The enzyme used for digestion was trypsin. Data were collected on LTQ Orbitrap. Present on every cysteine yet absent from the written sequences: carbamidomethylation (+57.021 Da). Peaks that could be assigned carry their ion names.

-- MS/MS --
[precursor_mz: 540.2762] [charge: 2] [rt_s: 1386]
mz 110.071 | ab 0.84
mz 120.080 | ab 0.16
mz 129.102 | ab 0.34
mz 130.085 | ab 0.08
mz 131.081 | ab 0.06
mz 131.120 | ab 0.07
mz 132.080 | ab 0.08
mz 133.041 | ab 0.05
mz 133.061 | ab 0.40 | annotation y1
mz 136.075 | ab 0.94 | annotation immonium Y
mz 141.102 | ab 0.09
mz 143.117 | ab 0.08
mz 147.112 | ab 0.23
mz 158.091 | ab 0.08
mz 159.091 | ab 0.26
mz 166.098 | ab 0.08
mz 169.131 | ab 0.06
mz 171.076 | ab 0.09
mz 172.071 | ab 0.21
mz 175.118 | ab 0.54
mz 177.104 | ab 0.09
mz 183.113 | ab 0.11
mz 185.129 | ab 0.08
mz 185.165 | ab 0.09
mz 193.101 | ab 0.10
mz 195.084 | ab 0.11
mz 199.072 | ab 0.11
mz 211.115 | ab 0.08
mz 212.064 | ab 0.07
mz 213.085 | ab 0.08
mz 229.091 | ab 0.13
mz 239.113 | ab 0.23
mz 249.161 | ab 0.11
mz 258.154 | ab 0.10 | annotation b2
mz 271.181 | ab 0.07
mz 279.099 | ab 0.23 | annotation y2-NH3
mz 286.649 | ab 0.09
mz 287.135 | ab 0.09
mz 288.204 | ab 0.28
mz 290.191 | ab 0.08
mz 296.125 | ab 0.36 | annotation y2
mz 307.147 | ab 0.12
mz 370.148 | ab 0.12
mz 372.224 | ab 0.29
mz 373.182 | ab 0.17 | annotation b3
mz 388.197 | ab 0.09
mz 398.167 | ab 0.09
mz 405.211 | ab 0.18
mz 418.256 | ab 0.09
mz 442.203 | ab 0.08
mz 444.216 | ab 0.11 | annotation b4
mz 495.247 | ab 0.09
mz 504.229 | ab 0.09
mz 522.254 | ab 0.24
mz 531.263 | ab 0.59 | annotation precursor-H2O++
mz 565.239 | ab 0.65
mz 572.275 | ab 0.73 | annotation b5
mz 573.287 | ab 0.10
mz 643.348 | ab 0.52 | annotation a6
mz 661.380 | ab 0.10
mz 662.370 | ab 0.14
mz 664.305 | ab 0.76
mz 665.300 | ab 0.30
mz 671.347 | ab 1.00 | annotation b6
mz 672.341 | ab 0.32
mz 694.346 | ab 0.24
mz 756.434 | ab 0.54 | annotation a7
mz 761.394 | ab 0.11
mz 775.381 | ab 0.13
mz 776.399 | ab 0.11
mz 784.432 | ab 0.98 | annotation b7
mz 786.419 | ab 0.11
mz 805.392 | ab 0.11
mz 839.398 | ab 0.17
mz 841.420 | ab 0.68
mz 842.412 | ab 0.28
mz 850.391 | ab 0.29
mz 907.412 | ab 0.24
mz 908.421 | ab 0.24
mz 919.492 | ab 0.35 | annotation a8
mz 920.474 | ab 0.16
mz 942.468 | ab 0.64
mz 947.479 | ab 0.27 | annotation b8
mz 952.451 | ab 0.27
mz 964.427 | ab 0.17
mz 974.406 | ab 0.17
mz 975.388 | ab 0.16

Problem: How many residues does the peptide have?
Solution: 9 residues in total.

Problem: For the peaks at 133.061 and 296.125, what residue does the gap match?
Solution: For a gap of 163.064, the match is tyrosine (Y), with residue mass 163.063.

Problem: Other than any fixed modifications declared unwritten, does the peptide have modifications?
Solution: Modifications to report: none.

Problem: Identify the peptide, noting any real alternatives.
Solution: RTDAQVLYN
Probability correct: 99%
Could also be: nothing close